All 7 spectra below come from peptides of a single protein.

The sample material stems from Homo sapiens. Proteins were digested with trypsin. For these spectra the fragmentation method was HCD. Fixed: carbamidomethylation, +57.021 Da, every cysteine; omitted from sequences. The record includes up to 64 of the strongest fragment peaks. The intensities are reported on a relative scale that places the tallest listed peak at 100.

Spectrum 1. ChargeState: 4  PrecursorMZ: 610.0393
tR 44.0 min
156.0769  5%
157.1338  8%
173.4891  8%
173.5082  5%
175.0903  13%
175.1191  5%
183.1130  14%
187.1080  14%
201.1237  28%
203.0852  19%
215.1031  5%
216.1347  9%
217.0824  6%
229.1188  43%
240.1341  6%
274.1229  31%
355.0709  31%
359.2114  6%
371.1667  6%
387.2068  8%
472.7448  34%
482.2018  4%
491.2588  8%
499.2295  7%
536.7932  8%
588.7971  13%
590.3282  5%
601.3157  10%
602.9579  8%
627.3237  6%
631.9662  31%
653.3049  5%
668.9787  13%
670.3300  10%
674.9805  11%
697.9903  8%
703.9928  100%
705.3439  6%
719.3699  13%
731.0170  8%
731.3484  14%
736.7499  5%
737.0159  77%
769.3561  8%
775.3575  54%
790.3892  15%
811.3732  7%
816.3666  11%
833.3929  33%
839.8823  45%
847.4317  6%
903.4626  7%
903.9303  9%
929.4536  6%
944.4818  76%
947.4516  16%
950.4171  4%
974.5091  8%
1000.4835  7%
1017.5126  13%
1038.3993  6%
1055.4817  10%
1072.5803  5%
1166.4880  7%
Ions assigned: y1 (175.1191), y4 (491.2588), y5 (590.3282), y6 (719.3699), y7 (847.4317), y8 (944.4818), y8(2+) (472.7448), y9 (1072.5803), y9(2+) (536.7932), y10(2+) (601.3157), y13(2+) (811.3732), y14(2+) (839.8823), y15(2+) (903.9303), y15(3+) (602.9579), y16(2+) (947.4516), y16(3+) (631.9662), y17(3+) (674.9805), y18(2+) (1055.4817), y18(3+) (703.9928), y19(3+) (737.0159), y20(3+) (775.3575), b2 (229.1188), a2 (201.1237), internal-VS (187.1080), internal-DV (215.1031), internal-SK (216.1347), internal-SE (217.0824)
Proposed peptide: LDVSESKGCMEEKPQEVQTSR
ID confidence: firm, 99%

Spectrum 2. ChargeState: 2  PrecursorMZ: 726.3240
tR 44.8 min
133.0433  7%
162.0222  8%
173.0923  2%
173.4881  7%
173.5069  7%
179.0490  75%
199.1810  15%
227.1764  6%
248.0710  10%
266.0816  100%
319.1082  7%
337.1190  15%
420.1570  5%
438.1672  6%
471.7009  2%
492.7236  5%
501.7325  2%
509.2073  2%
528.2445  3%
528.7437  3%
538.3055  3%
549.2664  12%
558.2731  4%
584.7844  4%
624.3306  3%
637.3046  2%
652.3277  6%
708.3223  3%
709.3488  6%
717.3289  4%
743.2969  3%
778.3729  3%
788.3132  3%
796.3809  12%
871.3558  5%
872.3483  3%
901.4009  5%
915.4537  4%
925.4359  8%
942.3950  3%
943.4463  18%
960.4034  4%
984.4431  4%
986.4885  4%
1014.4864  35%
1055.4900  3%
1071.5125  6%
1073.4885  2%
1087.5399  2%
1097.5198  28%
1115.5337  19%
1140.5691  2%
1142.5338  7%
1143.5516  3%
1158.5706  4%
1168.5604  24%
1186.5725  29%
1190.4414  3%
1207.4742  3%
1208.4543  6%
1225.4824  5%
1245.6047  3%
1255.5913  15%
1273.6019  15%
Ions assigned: y1 (179.0490), y2 (266.0816), y3 (337.1190), y4 (438.1672), y5 (509.2073), y11 (1225.4824), b2 (227.1764), b5 (652.3277), b6 (709.3488), b7 (796.3809), b8 (943.4463), b9 (1014.4864), b10 (1115.5337), b10(2+) (558.2731), b11 (1186.5725), b12 (1273.6019), b12(2+) (637.3046), y2-H2O (248.0710), y3-H2O (319.1082), y4-H2O (420.1570), y11-H2O (1207.4742), y11-NH3 (1208.4543), b7-H2O (778.3729), b8-H2O (925.4359), b10-H2O (1097.5198), b10-H2O(2+) (549.2664), b11-H2O (1168.5604), b11-H2O(2+) (584.7844), b12-H2O (1255.5913), a2 (199.1810), a5 (624.3306), a8 (915.4537), a9 (986.4885), a10 (1087.5399), a11 (1158.5706), a12 (1245.6047), parent-H2O(2+) (717.3289), internal-AT (173.0923), immonium C(cam) (133.0433)
Proposed peptide: IIQCHGSFATASC
ID confidence: firm, 99%

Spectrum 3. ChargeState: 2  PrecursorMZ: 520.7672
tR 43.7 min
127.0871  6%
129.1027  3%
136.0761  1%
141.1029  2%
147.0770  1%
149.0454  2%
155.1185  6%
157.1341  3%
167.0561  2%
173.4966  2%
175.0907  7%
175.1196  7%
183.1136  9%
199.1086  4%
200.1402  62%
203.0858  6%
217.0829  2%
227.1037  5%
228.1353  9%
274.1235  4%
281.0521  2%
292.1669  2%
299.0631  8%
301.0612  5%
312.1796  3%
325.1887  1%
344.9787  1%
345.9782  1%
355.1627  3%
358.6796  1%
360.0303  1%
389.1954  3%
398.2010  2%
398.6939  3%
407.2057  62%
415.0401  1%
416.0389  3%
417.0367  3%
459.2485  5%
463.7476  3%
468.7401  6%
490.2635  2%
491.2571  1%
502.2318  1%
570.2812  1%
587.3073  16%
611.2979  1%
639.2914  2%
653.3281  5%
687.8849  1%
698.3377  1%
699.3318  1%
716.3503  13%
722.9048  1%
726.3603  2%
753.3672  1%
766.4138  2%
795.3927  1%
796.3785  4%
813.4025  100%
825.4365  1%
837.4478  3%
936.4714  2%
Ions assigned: y1 (175.1196), y2 (312.1796), y3 (459.2485), y4 (587.3073), y5 (716.3503), y5(2+) (358.6796), y6 (813.4025), y6(2+) (407.2057), y7(2+) (463.7476), b2 (228.1353), b3 (325.1887), y4-NH3 (570.2812), y5-H2O (698.3377), y6-H2O (795.3927), y6-NH3 (796.3785), y6-H2O(2+) (398.2010), y6-NH3(2+) (398.6939), a2 (200.1402), internal-PE-CO (199.1086), internal-PE (227.1037), internal-PEQ (355.1627), internal-PEQF (502.2318), internal-PEQFH (639.2914)
Proposed peptide: NLPEQFHR
ID confidence: firm, 99%

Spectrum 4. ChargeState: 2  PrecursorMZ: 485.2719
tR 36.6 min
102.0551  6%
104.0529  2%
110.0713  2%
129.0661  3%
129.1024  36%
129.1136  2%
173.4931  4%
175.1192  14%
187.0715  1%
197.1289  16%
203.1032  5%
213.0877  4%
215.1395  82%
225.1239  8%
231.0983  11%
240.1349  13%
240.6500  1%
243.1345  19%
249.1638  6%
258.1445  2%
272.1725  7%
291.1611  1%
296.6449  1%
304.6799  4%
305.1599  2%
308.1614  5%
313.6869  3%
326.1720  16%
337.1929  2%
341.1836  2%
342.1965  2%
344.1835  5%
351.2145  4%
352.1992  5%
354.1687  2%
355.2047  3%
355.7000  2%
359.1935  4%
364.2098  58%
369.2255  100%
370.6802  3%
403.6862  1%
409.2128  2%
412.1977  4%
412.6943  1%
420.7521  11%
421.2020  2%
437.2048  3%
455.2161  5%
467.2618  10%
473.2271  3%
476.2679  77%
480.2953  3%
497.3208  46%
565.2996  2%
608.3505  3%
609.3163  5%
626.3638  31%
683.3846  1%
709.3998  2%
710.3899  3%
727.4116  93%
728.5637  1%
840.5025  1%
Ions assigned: y1 (175.1192), y2 (272.1725), y3 (369.2255), y4 (497.3208), y4(2+) (249.1638), y5 (626.3638), y5(2+) (313.6869), y6 (727.4116), y6(2+) (364.2098), y7 (840.5025), y7(2+) (420.7521), b2 (243.1345), b3 (344.1835), b4 (473.2271), y3-H2O (351.2145), y3-NH3 (352.1992), y4-NH3 (480.2953), y4-NH3(2+) (240.6500), y5-H2O (608.3505), y5-H2O(2+) (304.6799), y6-H2O (709.3998), y6-NH3 (710.3899), y6-H2O(2+) (355.2047), y6-NH3(2+) (355.7000), b2-H2O (225.1239), b3-H2O (326.1720), b4-H2O (455.2161), a1 (102.0551), a2 (215.1395), parent-H2O(2+) (476.2679), internal-TE-CO (203.1032), internal-TE-H2O (213.0877), internal-TE (231.0983), internal-EK-H2O (240.1349), internal-EK (258.1445), internal-TEK-H2O (341.1836), internal-TEK (359.1935), immonium R (129.1136)
Proposed peptide: EITEKPPR
ID confidence: firm, 99%

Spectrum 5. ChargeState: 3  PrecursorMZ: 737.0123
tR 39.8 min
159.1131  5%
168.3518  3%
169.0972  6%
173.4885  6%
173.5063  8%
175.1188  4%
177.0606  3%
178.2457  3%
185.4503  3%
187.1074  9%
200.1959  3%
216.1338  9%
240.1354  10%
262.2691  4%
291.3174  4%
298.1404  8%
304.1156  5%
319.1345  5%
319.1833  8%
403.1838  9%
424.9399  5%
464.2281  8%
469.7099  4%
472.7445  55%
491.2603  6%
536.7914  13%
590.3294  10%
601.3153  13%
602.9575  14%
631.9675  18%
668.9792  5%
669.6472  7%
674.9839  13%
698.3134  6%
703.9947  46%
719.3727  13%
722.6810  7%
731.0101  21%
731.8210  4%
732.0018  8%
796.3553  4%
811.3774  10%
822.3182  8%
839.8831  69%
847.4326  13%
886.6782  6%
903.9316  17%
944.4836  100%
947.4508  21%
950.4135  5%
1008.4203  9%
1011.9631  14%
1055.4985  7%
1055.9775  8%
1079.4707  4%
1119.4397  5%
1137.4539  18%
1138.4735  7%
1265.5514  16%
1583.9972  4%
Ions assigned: y1 (175.1188), y4 (491.2603), y5 (590.3294), y6 (719.3727), y7 (847.4326), y8 (944.4836), y8(2+) (472.7445), y9(2+) (536.7914), y10(2+) (601.3153), y13(2+) (811.3774), y14(2+) (839.8831), y15(2+) (903.9316), y16(2+) (947.4508), y16(3+) (631.9675), y17(2+) (1011.9631), y17(3+) (674.9839), y18(2+) (1055.4985), y18(3+) (703.9947), b2 (187.1074), b4 (403.1838), b9 (1008.4203), b10 (1137.4539), b11 (1265.5514), y8-NH3(2+) (464.2281), b2-H2O (169.0972), b3-H2O (298.1404), b10-H2O (1119.4397), a2 (159.1131), parent-H2O(3+) (731.0101), internal-SK (216.1338), internal-SES (304.1156)
Proposed peptide: VSESKGCMEEKPQEVQTSR
ID confidence: firm, 99%

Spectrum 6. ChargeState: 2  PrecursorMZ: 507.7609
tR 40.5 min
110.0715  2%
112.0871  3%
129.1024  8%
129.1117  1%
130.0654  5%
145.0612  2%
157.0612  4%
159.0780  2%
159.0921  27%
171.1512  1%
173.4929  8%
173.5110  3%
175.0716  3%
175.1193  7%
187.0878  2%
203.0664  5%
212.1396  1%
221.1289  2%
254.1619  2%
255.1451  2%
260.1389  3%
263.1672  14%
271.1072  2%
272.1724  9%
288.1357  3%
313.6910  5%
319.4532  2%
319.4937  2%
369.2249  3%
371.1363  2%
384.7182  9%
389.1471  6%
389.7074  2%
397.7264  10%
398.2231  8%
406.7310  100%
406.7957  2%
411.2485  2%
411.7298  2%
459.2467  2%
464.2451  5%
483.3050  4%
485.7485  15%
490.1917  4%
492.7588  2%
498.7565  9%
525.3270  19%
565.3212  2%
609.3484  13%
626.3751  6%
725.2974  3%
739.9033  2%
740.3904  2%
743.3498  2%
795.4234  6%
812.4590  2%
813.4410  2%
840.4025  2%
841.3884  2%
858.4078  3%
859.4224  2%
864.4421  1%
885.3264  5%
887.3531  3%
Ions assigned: y1 (175.1193), y2 (272.1724), y4 (525.3270), y4(2+) (263.1672), y5 (626.3751), y5(2+) (313.6910), y6 (812.4590), y6(2+) (406.7310), y7(2+) (464.2451), b2 (203.0664), b3 (389.1471), b4 (490.1917), b6 (743.3498), b7 (840.4025), y2-H2O (254.1619), y2-NH3 (255.1451), y3-NH3 (411.2485), y5-NH3 (609.3484), y6-NH3 (795.4234), y6-H2O(2+) (397.7264), b3-H2O (371.1363), a2 (175.0716), parent-H2O(2+) (498.7565), internal-WT-CO (260.1389), internal-WT (288.1357), immonium R-NH3 (112.0871), immonium W (159.0921)
Proposed peptide: SDWTPRPR
ID confidence: firm, 99%

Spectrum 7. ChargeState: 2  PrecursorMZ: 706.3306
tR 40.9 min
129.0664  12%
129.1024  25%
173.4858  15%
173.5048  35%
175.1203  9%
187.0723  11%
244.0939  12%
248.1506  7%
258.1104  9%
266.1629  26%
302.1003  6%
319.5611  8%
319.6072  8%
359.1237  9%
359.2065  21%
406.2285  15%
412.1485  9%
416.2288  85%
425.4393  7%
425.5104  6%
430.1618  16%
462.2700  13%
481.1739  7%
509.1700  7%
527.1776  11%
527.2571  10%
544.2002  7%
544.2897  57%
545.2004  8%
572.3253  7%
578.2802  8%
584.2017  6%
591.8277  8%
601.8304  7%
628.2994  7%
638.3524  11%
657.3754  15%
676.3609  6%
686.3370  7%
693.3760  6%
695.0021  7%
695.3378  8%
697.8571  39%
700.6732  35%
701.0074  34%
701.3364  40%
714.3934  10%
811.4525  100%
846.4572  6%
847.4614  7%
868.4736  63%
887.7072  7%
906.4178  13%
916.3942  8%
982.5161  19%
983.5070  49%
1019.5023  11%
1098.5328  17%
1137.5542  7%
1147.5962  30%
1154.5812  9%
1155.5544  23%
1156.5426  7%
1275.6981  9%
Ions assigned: y1 (175.1203), y3 (359.2065), y4 (416.2288), y5 (544.2897), y6 (657.3754), y7 (714.3934), y8 (811.4525), y8(2+) (406.2285), y9 (868.4736), y10 (982.5161), y12 (1154.5812), b2 (129.0664), b3 (258.1104), b5 (430.1618), b6 (544.2002), y5-NH3 (527.2571), y12-NH3 (1137.5542), b5-H2O (412.1485), b6-NH3 (527.1776), b7-NH3 (584.2017), internal-GE (187.0723), internal-GEG (244.0939), internal-EGD (302.1003), internal-GEGD (359.1237)
Proposed peptide: AGEGDNGPGLQGPSR
ID confidence: firm, 99%

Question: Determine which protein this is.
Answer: NAD-dependent protein deacetylase sirtuin-1 (SIRT1, Q96EB6).

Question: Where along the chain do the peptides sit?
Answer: AGEGDNGPGLQGPSR (98-112), SDWTPRPR (174-181), IIQCHGSFATASC (359-371), NLPEQFHR (417-424), EITEKPPR (509-516), LDVSESKGCMEEKPQEVQTSR (566-586), VSESKGCMEEKPQEVQTSR (568-586).

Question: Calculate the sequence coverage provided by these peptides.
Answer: 73 of 747 residues (10%).